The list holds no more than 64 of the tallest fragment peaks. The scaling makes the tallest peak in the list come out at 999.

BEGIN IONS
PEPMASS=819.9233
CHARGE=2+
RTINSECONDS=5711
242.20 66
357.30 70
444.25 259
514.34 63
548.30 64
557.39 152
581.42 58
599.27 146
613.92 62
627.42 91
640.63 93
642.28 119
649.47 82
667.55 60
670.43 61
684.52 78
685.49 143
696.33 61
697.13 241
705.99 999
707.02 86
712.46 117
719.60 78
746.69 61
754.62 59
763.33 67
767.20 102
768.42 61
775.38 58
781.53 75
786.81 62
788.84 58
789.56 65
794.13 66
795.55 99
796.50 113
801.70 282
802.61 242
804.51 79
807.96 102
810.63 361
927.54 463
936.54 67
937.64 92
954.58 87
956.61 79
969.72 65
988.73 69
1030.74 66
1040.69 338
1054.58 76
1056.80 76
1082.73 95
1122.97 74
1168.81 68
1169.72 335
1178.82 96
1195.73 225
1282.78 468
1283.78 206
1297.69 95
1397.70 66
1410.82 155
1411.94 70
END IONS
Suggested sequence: LDIQELNQQISDSK[+8.0142] - almost certain, 99%
Molecular formula: C62[13C]6H115N17[15N]2O27
Calculated mass: 1637.8352 Da
Error: -1.9 ppm
Share of listed intensity explained: 69%
Bonds covered: 10 of 13
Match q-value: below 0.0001
Organism: Staphylococcus aureus
Precursor neutral mass: 1637.832 Da
Ion assignments: y12²⁺ = 705.99 | b11 = 1282.78 | y8 = 927.54 | prec-H2O²⁺ = 810.63 | y9 = 1040.69 | y10 = 1169.72 | y4 = 444.25 | y12-H2O²⁺ = 697.13 | b10 = 1195.73 | b11 13C = 1283.78 | y12 = 1410.82 | y5 = 557.39 | b5 = 599.27 | y6 = 685.49 | b6 = 712.46 | y7-NH3 = 796.50 | y7-H2O = 795.55 | b9 = 1082.73 | y11 = 1297.69 | y11-H2O²⁺ = 640.63 | b8-NH3 = 937.64 | b8 = 954.58 | y11²⁺ = 649.47 | a6 = 684.52 | a9 = 1054.58 | y3 = 357.30 | y12 13C = 1411.94 | b8-H2O = 936.54 | b12 = 1397.70 | y2 = 242.20 | y6-H2O = 667.55 | b5-H2O = 581.42

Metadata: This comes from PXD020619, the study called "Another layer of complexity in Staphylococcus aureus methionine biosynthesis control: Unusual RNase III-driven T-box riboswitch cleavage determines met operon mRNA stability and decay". Sample origin: Staphylococcus aureus subsp. aureus str. Newman. Proteolytic enzyme: trypsin. Method used for fragmentation: CID. Low-resolution MS/MS; allow 0.5 m/z on fragment masses.